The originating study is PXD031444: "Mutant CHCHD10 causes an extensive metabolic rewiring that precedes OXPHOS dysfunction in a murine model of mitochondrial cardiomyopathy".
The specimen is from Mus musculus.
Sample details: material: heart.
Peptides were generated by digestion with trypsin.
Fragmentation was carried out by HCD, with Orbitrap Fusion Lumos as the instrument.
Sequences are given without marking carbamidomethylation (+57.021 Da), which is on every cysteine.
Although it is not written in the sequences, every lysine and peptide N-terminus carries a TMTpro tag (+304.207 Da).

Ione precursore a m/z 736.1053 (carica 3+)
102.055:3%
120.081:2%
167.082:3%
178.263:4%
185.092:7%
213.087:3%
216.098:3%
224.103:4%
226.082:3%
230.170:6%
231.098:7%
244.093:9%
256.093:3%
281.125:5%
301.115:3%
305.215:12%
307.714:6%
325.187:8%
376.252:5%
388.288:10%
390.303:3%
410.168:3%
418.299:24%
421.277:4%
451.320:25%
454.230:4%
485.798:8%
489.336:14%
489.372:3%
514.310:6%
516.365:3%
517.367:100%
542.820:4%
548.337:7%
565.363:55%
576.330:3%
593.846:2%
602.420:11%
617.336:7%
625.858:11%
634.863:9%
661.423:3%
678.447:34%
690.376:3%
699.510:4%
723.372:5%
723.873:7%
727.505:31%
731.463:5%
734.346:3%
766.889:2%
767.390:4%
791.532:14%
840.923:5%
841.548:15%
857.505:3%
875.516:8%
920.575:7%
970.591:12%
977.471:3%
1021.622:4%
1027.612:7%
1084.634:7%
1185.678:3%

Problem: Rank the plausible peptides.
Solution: LVPINEGGTTELLNK - 99%

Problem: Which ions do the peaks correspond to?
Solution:
- Imm-E, 102.055
- internal-TE-18, 213.087
- internal-GGT, 216.098
- internal-NE-18, 226.082
- internal-TE, 231.098
- internal-NE, 244.093
- internal-NEG, 301.115
- intact tag, 305.215
- internal-PIN, 325.187
- a1, 390.303
- b1, 418.299
- y1, 451.320
- internal-PINE, 454.230
- a2, 489.372
- b2, 517.367
- y2-17, 548.337
- y2, 565.363
- y3-17, 661.423
- y3, 678.447
- a4, 699.510
- b4, 727.505
- y4, 791.532
- b5, 841.548
- y5, 920.575
- b6, 970.591
- y6, 1021.622
- b7, 1027.612
- b8, 1084.634
- b9, 1185.678

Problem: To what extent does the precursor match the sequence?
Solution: The error is +3.4 ppm, given a calculated m/z of 736.1028.